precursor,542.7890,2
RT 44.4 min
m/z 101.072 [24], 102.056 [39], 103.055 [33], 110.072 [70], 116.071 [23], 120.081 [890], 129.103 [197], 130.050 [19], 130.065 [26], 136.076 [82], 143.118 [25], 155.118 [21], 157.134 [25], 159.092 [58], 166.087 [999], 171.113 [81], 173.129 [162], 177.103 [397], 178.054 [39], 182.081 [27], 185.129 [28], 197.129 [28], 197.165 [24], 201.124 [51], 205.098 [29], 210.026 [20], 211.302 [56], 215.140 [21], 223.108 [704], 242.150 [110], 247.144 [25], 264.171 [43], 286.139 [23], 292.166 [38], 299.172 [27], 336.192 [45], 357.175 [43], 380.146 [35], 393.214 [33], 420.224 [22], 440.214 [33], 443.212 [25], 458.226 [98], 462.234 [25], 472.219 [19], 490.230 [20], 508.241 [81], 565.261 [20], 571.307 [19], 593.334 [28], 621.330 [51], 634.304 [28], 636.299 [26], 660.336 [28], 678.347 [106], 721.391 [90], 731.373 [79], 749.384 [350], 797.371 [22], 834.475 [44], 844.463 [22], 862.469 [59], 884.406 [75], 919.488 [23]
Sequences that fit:
  KYTDIGAIGF | firm
Mods: none
Share of listed intensity explained: 71%
Backbone bonds with an ion: 8 of 9
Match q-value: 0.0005
Neutral mass: 1083.563 Da
Peptide ends: one end was not made by the enzyme
Peak identities:
m/z 101.072 [24] "?", 102.056 [39] "?", 103.055 [33] "?", 110.072 [70] "?", 116.071 [23] "?", 120.081 [890] "imm(F)", 129.103 [197] "?", 130.050 [19] "?", 130.065 [26] "?", 136.076 [82] "imm(Y)", 143.118 [25] "internal IG-CO", 155.118 [21] "?", 157.134 [25] "internal AI-CO", 159.092 [58] "?", 166.087 [999] "y1", 171.113 [81] "internal IG", 173.129 [162] "?", 177.103 [397] "?", 178.054 [39] "?", 182.081 [27] "?", 185.129 [28] "internal AI", 197.129 [28] "?", 197.165 [24] "?", 201.124 [51] "?", 205.098 [29] "y2-H2O", 210.026 [20] "?", 211.302 [56] "?", 215.140 [21] "?", 223.108 [704] "y2", 242.150 [110] "internal IGA", 247.144 [25] "?", 264.171 [43] "a2", 286.139 [23] "internal DIG", 292.166 [38] "b2", 299.172 [27] "internal GAIG", 336.192 [45] "y3", 357.175 [43] "internal DIGA", 380.146 [35] "internal YTD", 393.214 [33] "b3", 420.224 [22] "?", 440.214 [33] "?", 443.212 [25] "?", 458.226 [98] "?", 462.234 [25] "?", 472.219 [19] "?", 490.230 [20] "b4-H2O", 508.241 [81] "b4", 565.261 [20] "?", 571.307 [19] "?", 593.334 [28] "a5", 621.330 [51] "b5", 634.304 [28] "?", 636.299 [26] "?", 660.336 [28] "b6-H2O", 678.347 [106] "b6", 721.391 [90] "a7", 731.373 [79] "b7-H2O", 749.384 [350] "b7", 797.371 [22] "?", 834.475 [44] "a8", 844.463 [22] "b8-H2O", 862.469 [59] "b8", 884.406 [75] "?", 919.488 [23] "b9"

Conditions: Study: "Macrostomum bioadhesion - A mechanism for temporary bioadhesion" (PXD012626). Species of origin: Macrostomum lignano. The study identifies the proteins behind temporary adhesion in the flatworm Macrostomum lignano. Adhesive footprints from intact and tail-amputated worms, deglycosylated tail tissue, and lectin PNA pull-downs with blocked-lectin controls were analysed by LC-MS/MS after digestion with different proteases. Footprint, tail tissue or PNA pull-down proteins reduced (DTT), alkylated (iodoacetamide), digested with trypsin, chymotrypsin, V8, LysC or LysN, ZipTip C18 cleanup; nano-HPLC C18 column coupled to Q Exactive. Recorded for this sample: strain: DV1; material: tail tissue; extract: deglycosylated. The protein sample was treated with Lys-N for digestion. Acquired on Q Exactive with HCD.